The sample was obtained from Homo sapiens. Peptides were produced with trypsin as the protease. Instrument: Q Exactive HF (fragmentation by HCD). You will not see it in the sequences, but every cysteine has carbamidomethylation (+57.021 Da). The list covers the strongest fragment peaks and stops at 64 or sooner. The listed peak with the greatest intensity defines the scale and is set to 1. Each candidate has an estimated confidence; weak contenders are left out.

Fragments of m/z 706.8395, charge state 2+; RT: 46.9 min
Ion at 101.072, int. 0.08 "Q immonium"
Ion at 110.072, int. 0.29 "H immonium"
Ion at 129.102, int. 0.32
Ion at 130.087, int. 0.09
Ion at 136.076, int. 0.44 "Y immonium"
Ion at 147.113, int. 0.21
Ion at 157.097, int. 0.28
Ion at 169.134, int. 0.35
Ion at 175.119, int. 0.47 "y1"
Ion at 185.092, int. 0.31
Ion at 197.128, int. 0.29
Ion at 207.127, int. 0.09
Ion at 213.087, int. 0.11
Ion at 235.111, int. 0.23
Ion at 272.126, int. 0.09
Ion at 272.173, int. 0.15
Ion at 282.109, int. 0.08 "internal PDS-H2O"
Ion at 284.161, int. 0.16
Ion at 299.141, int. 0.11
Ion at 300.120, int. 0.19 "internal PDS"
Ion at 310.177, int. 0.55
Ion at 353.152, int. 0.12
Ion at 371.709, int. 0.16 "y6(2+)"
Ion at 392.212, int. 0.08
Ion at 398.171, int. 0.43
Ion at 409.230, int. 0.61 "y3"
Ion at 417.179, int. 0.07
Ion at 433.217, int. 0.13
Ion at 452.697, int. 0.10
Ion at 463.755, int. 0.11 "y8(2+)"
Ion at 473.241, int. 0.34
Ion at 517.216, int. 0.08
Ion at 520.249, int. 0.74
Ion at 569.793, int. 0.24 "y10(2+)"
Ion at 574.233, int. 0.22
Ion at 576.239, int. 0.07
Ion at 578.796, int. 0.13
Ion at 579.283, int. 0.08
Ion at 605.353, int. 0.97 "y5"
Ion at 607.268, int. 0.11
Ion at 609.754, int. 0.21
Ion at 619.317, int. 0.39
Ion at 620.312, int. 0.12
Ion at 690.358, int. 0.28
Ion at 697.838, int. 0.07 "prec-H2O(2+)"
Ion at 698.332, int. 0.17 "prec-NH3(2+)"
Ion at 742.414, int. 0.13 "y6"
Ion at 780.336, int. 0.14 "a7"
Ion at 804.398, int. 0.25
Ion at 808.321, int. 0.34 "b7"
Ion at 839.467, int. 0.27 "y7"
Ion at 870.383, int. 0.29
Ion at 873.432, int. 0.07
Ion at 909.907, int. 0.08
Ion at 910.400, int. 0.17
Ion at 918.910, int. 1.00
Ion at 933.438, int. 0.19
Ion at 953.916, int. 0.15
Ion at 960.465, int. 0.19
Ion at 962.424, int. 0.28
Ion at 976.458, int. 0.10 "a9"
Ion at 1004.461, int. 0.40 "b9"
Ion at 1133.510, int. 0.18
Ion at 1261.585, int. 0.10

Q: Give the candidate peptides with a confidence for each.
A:
* (pyro)-QYPDSPHPVPHR, 99%

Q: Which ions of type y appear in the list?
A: y1, y3, y5, y6, y7, y8 and y10.

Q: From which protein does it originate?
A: Regulation of nuclear pre-mRNA domain-containing protein 2 (RPRD2, Q5VT52), residues 961 to 972.

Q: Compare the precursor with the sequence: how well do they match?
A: m/z (calc) = 706.8389; error = +0.8 ppm.

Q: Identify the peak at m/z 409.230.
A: The peak at m/z 409.230 comes from y3, that is, the last 3 residues (PHR), charge 1+.